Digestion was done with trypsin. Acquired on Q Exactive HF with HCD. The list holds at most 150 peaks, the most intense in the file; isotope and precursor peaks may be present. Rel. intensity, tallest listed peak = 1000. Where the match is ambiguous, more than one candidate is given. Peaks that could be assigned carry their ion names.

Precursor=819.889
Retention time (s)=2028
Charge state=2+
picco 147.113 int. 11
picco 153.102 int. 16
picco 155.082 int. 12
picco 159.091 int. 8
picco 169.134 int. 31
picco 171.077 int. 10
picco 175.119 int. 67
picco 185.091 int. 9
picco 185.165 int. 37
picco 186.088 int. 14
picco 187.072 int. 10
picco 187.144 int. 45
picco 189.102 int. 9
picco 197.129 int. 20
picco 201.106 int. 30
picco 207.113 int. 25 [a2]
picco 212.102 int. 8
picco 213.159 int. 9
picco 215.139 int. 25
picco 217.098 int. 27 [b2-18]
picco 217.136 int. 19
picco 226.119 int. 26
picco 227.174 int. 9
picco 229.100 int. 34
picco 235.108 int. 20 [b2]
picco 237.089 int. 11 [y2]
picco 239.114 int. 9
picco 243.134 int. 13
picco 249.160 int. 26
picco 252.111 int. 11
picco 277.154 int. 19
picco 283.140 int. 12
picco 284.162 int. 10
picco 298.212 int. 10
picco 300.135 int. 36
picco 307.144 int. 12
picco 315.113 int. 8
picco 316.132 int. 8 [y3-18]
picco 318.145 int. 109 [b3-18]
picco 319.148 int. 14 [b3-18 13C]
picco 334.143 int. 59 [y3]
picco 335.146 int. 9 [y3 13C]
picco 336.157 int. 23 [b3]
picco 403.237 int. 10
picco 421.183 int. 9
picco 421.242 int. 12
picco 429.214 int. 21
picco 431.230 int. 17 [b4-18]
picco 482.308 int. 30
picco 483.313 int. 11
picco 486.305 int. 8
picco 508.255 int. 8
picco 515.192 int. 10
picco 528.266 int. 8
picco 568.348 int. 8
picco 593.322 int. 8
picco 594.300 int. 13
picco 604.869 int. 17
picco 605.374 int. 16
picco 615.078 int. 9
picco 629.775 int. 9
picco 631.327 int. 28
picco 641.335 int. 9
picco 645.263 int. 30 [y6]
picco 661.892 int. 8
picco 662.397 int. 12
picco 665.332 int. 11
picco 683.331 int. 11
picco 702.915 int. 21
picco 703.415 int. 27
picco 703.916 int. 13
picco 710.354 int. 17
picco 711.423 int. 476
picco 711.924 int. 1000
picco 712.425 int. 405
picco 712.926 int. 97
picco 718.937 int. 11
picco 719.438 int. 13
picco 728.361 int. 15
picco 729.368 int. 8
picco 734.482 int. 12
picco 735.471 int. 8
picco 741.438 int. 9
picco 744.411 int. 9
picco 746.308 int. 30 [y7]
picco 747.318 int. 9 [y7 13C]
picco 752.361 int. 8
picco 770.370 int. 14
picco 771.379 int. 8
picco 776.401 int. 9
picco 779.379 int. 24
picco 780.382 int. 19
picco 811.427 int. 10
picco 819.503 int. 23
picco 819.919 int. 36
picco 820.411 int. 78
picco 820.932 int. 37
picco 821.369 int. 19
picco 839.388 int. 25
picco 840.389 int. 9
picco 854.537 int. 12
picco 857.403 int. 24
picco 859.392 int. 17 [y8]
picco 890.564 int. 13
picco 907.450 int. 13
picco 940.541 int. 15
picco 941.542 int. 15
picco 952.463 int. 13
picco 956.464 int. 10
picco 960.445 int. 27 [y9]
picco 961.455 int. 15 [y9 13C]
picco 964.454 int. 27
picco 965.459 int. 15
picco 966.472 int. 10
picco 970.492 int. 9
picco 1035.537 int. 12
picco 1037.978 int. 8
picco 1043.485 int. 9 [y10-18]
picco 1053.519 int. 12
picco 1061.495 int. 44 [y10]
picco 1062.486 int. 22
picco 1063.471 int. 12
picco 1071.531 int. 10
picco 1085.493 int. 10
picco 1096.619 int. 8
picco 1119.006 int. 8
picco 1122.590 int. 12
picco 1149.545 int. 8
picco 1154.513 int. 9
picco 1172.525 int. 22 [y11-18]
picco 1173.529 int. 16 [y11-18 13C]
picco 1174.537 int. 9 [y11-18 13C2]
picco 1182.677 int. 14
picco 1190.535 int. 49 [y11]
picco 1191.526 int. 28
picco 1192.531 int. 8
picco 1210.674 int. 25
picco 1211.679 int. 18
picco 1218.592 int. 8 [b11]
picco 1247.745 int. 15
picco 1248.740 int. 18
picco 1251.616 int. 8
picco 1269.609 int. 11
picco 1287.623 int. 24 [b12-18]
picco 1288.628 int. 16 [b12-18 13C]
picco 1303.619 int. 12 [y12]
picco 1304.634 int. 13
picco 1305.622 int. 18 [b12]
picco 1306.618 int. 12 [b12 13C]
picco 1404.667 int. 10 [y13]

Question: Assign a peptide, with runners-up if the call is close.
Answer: FSTIETTLTHSSPMS
Assignment confidence: 99%

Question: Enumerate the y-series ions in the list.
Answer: y2, y3, y6, y7, y8, y9, y10, y11, y12 and y13.

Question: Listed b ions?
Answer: b2, b3, b11 and b12.

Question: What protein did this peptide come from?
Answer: 12S seed storage protein CRB (CRB, P15456), residues 435 to 449.

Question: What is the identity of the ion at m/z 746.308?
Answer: Peak m/z 746.308 -> y7: the last 7 residues (THSSPMS), charge 1+.